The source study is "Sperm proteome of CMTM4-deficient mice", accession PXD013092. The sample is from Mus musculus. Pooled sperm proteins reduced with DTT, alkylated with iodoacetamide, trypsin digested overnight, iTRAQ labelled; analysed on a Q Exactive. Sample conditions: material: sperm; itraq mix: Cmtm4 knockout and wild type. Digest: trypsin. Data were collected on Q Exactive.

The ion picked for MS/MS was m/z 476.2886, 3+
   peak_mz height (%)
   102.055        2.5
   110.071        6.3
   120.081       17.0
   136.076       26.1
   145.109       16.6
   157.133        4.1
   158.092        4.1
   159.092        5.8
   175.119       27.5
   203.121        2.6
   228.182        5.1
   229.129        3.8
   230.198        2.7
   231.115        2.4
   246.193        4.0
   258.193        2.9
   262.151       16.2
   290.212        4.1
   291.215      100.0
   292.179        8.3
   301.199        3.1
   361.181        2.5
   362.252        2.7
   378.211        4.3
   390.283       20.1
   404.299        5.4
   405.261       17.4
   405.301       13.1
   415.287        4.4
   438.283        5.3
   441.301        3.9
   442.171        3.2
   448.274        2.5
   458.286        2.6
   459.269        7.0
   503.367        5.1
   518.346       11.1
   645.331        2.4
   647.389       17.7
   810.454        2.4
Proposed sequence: (itraq4)-FLIEYNLVK(itraq4)
Match confidence: 0.99
Other candidates: none found
Mods: an iTRAQ 4-plex tag on the N-terminus and an iTRAQ 4-plex tag on K9; Elemental formula: C64[13C]6H111N13[15N]2O16; Precursor error: -2.5 ppm; Intensity explained: 61%; Source protein: Cilia- and flagella-associated protein 251 (Cfap251, E9Q743); Location: 918-926; Taxon: Mus musculus; Neutral mass: 1425.844 Da; Residues the ladder does not order: none
Peaks accounted for: 291.22 -> y1 | 390.28 -> y2 | 503.37 -> y3 | 292.18 -> b1 | 405.26 -> b2 | 518.35 -> b3 | 647.39 -> b4 | 810.45 -> b5 | 102.06 -> immonium E | 120.08 -> immonium F | 136.08 -> immonium Y | 145.11 -> tag ion